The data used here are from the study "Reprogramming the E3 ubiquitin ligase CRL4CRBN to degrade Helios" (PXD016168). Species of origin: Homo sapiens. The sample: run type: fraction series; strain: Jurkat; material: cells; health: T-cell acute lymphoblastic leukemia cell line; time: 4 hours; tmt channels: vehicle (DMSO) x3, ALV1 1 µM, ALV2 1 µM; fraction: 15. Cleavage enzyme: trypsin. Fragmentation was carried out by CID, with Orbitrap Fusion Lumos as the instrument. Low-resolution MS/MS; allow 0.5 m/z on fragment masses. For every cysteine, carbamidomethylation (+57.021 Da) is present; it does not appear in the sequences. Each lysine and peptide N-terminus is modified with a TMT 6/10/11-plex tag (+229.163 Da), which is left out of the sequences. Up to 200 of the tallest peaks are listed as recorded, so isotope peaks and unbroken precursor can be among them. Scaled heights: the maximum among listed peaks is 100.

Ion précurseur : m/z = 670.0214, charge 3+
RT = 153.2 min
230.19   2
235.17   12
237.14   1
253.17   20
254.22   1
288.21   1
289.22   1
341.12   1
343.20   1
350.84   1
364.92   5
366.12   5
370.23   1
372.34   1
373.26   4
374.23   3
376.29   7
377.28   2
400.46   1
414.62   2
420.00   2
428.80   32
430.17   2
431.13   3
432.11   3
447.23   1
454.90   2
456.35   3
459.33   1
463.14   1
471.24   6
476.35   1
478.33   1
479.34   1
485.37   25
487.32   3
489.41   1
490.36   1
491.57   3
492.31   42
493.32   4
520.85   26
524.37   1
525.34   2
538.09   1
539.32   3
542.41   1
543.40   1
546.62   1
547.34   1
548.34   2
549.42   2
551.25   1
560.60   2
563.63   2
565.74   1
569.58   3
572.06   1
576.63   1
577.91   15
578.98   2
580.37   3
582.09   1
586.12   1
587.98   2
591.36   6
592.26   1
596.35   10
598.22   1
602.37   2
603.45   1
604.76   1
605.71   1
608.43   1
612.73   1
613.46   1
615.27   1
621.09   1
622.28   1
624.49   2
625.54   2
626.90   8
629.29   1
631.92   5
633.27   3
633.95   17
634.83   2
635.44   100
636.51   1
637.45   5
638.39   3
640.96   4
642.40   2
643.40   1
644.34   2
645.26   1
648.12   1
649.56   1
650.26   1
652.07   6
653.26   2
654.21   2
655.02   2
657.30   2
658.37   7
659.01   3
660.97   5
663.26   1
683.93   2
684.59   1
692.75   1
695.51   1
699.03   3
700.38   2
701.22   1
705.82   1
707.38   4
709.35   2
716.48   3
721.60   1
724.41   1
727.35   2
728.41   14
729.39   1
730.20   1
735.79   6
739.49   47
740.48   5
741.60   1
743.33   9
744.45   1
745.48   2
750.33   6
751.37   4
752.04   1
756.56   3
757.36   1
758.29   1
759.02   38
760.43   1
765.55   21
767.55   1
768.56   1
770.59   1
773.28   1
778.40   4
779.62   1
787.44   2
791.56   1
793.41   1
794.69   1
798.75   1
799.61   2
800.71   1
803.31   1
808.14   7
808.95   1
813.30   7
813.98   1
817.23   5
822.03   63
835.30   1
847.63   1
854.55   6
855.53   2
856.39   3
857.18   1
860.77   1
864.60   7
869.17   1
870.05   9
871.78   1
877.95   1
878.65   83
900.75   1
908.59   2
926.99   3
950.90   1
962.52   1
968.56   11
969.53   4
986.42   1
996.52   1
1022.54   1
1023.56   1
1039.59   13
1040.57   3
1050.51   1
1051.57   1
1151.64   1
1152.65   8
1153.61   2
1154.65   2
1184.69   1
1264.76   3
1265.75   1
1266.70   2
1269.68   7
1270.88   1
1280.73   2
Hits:
1. FDVHQLANDPYLLPH (99%)
Calculated mass: 2007.0417 Da | Protein's organism: Homo sapiens | Measured neutral mass: 2007.042 Da | Order not fixed by the main ion series: F1-D2
Fragment ions: y2 = 253.17 | y6 = 739.49 | y7 = 854.55 | y8 = 968.56 | y9 = 1039.59 | y10 = 1152.65 | y11 = 1280.73 | y11++ = 640.96 | y13++ = 759.02 | b2 = 492.31 | b3 = 591.36 | b4 = 728.41 | b5++ = 428.80 | b8++ = 577.91 | b9 = 1269.68 | b9++ = 635.44 | b10++ = 683.93 | b11++ = 765.55 | b12++ = 822.03 | b13++ = 878.65 | b14++ = 926.99 | y2-H2O = 235.17 | b2 isotope = 493.32 | b3 isotope = 592.26 | b4 isotope = 729.39 | y6 isotope = 740.48 | y7 isotope = 855.53 | y10 isotope = 1153.61